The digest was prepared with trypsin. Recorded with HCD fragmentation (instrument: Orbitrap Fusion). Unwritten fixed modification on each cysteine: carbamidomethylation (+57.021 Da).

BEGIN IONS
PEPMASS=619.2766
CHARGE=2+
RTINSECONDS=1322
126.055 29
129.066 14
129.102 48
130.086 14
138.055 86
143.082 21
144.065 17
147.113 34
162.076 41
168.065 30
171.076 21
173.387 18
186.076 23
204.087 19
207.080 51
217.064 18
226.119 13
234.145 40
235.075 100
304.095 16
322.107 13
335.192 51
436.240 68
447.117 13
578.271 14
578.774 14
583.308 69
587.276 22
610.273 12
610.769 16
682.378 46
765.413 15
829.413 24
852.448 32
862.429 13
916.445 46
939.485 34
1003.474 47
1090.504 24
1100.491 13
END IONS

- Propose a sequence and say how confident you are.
  M(ox)SSSM(ox)VFTTSK
How sure: 0.99

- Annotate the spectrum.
  y1 (147.113), y2 (234.145), y3 (335.192), y4 (436.240), y5 (583.308), y6 (682.378), y7 (829.413), y8 (916.445), y9 (1003.474), y10 (1090.504), b2 (235.075), b3 (322.107), y1-H2O (129.102), y1-NH3 (130.086), y7-CH4SO (765.413), y8-CH4SO (852.448), b2-CH4SO (171.076), b2-H2O (217.064), b3-H2O (304.095), a2 (207.080), p-CH4SO++ (587.276), p-H2O++ (610.273)

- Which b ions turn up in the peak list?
  b2 and b3.